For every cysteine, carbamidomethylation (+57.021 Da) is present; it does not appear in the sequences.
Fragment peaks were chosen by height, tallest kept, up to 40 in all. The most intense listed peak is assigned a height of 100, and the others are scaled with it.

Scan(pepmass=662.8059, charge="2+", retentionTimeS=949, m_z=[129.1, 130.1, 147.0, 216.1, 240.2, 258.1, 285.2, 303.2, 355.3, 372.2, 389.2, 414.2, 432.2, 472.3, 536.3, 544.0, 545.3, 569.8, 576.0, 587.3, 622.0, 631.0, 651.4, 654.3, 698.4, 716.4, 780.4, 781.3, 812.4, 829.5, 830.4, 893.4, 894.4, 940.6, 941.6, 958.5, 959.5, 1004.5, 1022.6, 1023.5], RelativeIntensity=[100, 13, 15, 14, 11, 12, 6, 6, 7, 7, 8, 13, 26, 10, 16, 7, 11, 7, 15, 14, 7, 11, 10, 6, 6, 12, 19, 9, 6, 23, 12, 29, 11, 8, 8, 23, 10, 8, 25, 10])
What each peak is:
y3	389.2
y4	536.3
y5	651.4
y6	780.4
y7	893.4
y8	1022.6
y9++	576.0
b3	303.2
b4	432.2
b5	545.3
y1-H2O	129.1
y2-NH3	258.1
y3-NH3	372.2
y8-H2O	1004.5
b3-H2O	285.2
b4-H2O	414.2
a2 or y1	147.0
y6 isotope	781.3
y7 isotope	894.4
y8 isotope	1023.5
Rank 1: SSKELEDM[Oxidation]NQK, probability 0.99
Modifications: oxidation on M8
Formula: C52H89N15O23S
Calculated monoisotopic mass: 1323.5976 Da
Matched intensity: 62%
Backbone bonds with an ion: 7 of 10
Protein: Troponin I, fast skeletal muscle (Tnni2, P13412)
Location: 89-99
Stretches of unproven order: N9-K11

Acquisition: The sample was sourced from Mus musculus. The proteins had been digested by trypsin. MS2 resolution: low (0.5 m/z tolerance).